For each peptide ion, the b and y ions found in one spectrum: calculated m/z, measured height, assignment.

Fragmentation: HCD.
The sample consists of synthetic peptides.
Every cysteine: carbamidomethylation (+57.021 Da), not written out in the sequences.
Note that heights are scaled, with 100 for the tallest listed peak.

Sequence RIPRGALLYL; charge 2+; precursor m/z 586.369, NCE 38
(132.102,46) "y1"
(270.192,19) "b2"
(290.688,8) "b5^2+"
(295.165,88) "y2"
(326.206,23) "b6^2+"
(367.245,4) "b3"
(382.748,58) "b7^2+"
(439.290,63) "b8^2+"
(520.822,40) "b9^2+"
(523.346,6) "b4"
(592.370,10) "y5"
(651.405,6) "b6"
(764.489,12) "b7"
(877.573,12) "b8"
(902.546,100) "y8"
(1015.630,38) "y9"

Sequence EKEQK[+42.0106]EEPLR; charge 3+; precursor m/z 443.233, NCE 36
(175.119,43) "y1"
(193.132,12) "y3^2+"
(258.145,3) "b2"
(288.203,13) "y2"
(385.256,100) "y3"
(387.187,4) "b3"
(514.298,24) "y4"
(515.246,2) "b4"
(643.341,24) "y5"
(685.352,2) "b5"
(813.446,3) "y6"

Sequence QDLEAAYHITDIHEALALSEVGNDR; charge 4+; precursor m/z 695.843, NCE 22
(244.093,14) "b2"
(280.643,14) "y5^2+"
(388.680,21) "y7^2+"
(404.189,14) "y3"
(461.210,100) "y4"
(560.279,64) "y5"
(607.632,14) "b16^3+"
(631.311,50) "b17^3+"
(669.006,14) "b18^3+"
(689.321,29) "y6"
(762.394,21) "y14^2+"
(776.353,71) "y7"
(846.426,14) "y23^3+"
(889.437,29) "y8"
(946.463,29) "b17^2+"
(960.474,14) "y9"
(1003.005,14) "b18^2+"
(1111.042,14) "b20^2+"

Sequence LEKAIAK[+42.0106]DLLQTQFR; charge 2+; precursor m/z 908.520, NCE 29
(175.119,7) "y1"
(243.134,13) "b2"
(322.187,6) "y2"
(371.229,18) "b3"
(442.266,70) "b4"
(450.246,5) "y3"
(551.294,21) "y4"
(555.350,35) "b5"
(626.387,16) "b6"
(679.352,31) "y5"
(787.457,41) "y13^2+"
(792.436,19) "y6"
(796.493,13) "b7"
(851.978,7) "y14^2+"
(905.520,27) "y7"
(911.520,13) "b8"
(1020.547,49) "y8"
(1024.604,6) "b9"
(1190.653,52) "y9"
(1261.690,100) "y10"
(1265.746,6) "b11"
(1374.774,47) "y11"
(1445.811,30) "y12"

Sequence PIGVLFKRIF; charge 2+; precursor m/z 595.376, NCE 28
(166.086,9) "y1"
(211.144,36) "b2"
(268.166,29) "b3"
(279.170,4) "y2"
(367.234,43) "b4"
(412.263,4) "y6^2+"
(435.271,13) "y3"
(456.295,20) "b8^2+"
(461.797,3) "y7^2+"
(480.318,17) "b5"
(490.308,82) "y8^2+"
(512.837,31) "b9^2+"
(546.850,42) "y9^2+"
(563.366,16) "y4"
(627.386,7) "b6"
(710.435,40) "y5"
(755.481,3) "b7"
(823.519,73) "y6"
(911.583,2) "b8"
(922.587,9) "y7"
(979.609,100) "y8"
(1092.693,11) "y9"